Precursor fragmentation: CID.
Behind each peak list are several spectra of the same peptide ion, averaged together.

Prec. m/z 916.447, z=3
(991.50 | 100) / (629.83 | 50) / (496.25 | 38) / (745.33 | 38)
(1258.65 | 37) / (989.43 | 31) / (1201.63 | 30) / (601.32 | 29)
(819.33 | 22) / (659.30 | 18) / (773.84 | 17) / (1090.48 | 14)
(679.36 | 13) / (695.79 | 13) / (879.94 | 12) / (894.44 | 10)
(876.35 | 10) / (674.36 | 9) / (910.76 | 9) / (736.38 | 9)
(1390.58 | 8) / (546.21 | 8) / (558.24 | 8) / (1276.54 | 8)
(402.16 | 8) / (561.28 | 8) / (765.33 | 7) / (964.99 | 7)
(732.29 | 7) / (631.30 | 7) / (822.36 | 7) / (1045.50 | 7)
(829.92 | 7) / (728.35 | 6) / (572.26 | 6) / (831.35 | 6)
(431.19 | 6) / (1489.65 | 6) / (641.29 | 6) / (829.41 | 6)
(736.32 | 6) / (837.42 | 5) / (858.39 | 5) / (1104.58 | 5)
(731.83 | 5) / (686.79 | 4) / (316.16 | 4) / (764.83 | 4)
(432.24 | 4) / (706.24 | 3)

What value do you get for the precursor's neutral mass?
That works out to 2746.319 Da: (m/z − 1.00728) × 3.

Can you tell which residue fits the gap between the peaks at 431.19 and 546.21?
It works out to 115.02, which fits aspartate (D) (residue mass 115.03).

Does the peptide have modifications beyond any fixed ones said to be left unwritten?
Yes, as follows: carbamidomethylation on C7.

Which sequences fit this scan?
MALDDLC(cam)GLTGENVGPLPGYIEDAVK (high, 99%)

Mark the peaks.
316.16,b3+
402.16,int(TGEN)
431.19,b4+
432.24,y4+
496.25,y9++
546.21,b5+
561.28,y5+
601.32,y11++
629.83,y12++
631.30,a6+
641.29,b6-H2O+
659.30,b6+
674.36,y6+
679.36,y13++
736.38,y14++
819.33,b7+
829.41,y16++
829.92,y16++ iso1
837.42,y7+
876.35,b8+
879.94,y17++
894.44,y8+
910.76,prec-NH3+++
964.99,y19++
989.43,b9+
991.50,y9+
1090.48,b10+
1104.58,y10+
1201.63,y11+
1258.65,y12+
1276.54,b12+
1390.58,b13+
1489.65,b14+

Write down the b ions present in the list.
b3, b4, b5, b6, b7, b8, b9, b10, b12, b13 and b14.

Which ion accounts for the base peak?
Peak m/z 991.50 -> y9+: the last 9 residues (PGYIEDAVK), charge 1+.